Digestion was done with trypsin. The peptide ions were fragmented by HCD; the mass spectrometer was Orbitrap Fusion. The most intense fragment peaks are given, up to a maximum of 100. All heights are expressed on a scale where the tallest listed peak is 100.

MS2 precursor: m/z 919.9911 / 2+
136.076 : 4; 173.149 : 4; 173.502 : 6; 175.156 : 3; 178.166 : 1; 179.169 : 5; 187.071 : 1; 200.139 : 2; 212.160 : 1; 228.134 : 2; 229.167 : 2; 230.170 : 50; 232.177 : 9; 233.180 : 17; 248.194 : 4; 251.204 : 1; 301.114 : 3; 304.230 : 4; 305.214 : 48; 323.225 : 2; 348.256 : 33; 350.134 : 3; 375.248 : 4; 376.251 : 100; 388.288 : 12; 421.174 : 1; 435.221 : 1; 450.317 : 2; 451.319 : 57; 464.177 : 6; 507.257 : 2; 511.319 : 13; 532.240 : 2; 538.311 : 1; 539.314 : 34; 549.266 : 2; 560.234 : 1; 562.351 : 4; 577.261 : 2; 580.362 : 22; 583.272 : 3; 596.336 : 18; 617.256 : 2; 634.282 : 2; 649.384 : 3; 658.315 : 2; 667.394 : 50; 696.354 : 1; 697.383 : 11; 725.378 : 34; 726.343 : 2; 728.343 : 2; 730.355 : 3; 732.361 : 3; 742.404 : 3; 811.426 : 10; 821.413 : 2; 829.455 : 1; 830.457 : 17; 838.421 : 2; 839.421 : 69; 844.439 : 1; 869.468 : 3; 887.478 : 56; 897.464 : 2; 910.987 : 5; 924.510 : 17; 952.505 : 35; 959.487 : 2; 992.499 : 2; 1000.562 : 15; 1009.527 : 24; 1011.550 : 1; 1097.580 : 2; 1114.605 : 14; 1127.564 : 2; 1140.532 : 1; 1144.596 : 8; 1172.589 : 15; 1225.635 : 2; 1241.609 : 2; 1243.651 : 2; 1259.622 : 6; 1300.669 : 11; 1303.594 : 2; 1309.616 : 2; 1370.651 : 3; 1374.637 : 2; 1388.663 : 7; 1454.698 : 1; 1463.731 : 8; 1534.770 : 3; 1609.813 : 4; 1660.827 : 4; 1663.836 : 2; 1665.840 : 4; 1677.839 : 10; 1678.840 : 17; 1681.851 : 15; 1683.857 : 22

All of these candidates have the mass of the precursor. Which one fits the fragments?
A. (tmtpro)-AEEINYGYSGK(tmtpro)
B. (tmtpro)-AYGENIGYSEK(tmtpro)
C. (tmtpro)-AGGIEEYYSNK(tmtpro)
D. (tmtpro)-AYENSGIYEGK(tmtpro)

The answer is B.

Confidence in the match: firm
Peak annotations: Y immonium at 136.076, internal GE at 187.071, internal NI-CO at 200.139, internal NI at 228.134, internal GEN at 301.114, tag ion at 305.214, a1 at 348.256, internal YGE at 350.134, b1 at 376.251, y1 at 451.319, internal YGEN at 464.177, a2 at 511.319, b2 at 539.314, y2-H2O at 562.351, y2 at 580.362, b3 at 596.336, y3-H2O at 649.384, y3 at 667.394, a4 at 697.383, b4 at 725.378, a5 at 811.426, b5-H2O at 821.413, y4 at 830.457, b5 at 839.421, y5-H2O at 869.468, y5 at 887.478, prec-H2O(2+) at 910.987, a6 at 924.510, b6 at 952.505, b7-NH3 at 992.499, y6 at 1000.562, b7 at 1009.527, y7-NH3 at 1097.580, y7 at 1114.605, a8 at 1144.596, b8 at 1172.589, y8-H2O at 1225.635, b9-H2O at 1241.609, y8 at 1243.651, b9 at 1259.622, y9 at 1300.669, b10-H2O at 1370.651, b10 at 1388.663, y10 at 1463.731